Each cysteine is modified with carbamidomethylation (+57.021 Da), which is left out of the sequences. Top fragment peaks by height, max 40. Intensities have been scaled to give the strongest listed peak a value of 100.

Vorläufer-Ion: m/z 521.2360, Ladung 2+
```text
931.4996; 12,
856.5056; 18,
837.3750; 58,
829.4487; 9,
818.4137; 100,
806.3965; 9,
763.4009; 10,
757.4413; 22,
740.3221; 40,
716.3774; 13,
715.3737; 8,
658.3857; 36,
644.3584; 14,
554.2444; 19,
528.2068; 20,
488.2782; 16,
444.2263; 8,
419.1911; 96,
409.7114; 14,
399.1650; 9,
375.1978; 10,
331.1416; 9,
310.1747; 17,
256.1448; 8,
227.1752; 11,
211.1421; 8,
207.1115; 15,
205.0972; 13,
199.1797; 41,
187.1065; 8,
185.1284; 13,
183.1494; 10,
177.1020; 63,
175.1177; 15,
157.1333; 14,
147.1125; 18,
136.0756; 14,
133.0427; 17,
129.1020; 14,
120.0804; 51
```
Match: GFPWDEYK
ID confidence: 99%
Competing matches: none
Molecular formula: C51H64N10O14; Calculated mass: 1040.4603 Da; Precursor mass error: -2.8 ppm; Explained intensity: 48%; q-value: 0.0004; Protein: FAS-associated factor 1 (FAF1, Q9UNN5); Position in protein: 607-614; Protein's organism: Homo sapiens
Interpreted peaks: 147.1125 = y_1 +K, 310.1747 = y_2 +Y, 554.2444 = y_4 +DE, 740.3221 = y_5 +W, 837.3750 = y_6 +P, 419.1911 = y_6²⁺, 205.0972 = b_2 +GF, 129.1020 = y_1-H2O, 177.1020 = a_2, 399.1650 = int. PWD, 528.2068 = int. PWDE, 120.0804 = imm F, 136.0756 = imm Y

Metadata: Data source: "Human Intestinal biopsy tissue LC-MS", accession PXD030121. The sample derives from Homo sapiens. Proteins were cut into peptides with trypsin. Mass spectrometer Orbitrap Exploris 480, fragmentation HCD.